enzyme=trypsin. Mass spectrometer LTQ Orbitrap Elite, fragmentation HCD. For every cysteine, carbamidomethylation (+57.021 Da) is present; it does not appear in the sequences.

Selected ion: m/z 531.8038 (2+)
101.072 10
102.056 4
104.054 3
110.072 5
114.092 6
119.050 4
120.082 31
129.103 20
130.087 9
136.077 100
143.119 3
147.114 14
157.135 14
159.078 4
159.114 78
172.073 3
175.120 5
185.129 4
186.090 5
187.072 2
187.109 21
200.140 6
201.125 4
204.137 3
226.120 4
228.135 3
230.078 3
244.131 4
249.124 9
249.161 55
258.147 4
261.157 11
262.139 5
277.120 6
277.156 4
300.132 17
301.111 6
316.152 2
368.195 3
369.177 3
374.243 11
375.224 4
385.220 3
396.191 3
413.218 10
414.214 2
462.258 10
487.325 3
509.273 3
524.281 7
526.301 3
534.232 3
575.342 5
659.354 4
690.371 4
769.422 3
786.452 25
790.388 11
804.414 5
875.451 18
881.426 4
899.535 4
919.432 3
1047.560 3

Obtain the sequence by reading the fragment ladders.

The 2+ precursor at m/z 531.8038 corresponds to a neutral mass of 1061.593 Da.

y series from the C-terminal end, starting value H2O + H+ (19.018):
y1 147.114: +128.096 = K
y2 261.157: +114.043 = N
y3 374.243: +113.086 = L/I
y4 487.325: +113.082 = L/I
y ion 786.452: +299.127 = a stretch that the mass alone does not identify
y ion 899.535: +113.083 = L/I
Between the last y ion and the whole peptide (MH+): 163.07 = Y

That gives YL{299.127}LLNK; these steps do not settle the rest. Mass does not tell L from I, so L stands for either.

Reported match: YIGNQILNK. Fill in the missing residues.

299.127 Da is GNQ, whose residues add up to 299.123.
The whole peptide comes to 1061.587 Da, against 1061.593 measured.

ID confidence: 0.99
Annotated peaks: 147.114 (y1 +K), 261.157 (y2 +N), 374.243 (y3 +L), 487.325 (y4 +I), 786.452 (y7 +GNQ), 899.535 (y8 +I), 277.156 (b2 +YI), 129.103 (y1-H2O), 130.087 (y1-NH3), 244.131 (y2-NH3), 769.422 (y7-NH3), 385.220 (y7-NH3++), 249.161 (a2), 300.132 (internal GNQ), 413.218 (internal IGNQ), 101.072 (Imm-Q), 136.077 (Imm-Y)
Likely co-fragmented peptide: SVANDLSLDK, 2+, precursor 531.28. Ions: 187.109 (b2), 258.147 (b3), 262.139 (y2), 375.224 (y3), 462.258 (y4), 575.342 (y5), 690.371 (y6), 804.414 (y7), 875.451 (y8)